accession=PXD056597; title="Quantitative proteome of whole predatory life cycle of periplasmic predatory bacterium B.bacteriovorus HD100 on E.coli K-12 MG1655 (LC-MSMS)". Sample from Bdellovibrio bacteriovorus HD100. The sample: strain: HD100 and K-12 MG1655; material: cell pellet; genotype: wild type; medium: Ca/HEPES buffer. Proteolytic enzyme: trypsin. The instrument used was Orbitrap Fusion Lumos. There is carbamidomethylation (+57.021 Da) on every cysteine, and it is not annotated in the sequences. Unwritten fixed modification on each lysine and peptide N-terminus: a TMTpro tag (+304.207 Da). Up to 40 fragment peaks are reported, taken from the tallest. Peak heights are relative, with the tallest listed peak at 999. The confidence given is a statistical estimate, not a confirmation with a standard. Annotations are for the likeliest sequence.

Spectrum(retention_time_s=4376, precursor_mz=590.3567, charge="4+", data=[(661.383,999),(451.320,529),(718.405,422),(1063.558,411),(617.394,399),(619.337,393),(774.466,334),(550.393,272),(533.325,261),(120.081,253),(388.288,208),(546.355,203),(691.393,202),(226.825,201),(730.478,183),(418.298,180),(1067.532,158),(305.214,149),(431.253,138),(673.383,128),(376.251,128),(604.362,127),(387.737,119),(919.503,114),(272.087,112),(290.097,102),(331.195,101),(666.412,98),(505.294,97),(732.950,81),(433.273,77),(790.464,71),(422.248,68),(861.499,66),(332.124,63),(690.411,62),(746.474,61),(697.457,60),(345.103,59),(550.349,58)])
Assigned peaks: 451.320 is y_1, 666.412 is y_3, 376.251 is b_1, 604.362 is b_3, 691.393 is b_4, 790.464 is b_5, 919.503 is b_6, 732.950 is b_8^2+, 673.383 is b_4-18, 305.214 is whole tag
Best match: ALDSVELKVENTK (near certain, 99%)
Formula: C86[13C]21H183N19[15N]6O32
Precursor error: -0.5 ppm
Intensity explained: 21%
Bonds covered: 8 of 12
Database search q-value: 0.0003
Source protein: Type I restriction-modification system, S subunit (hsdS, Q6MH62)
Position in protein: 379-391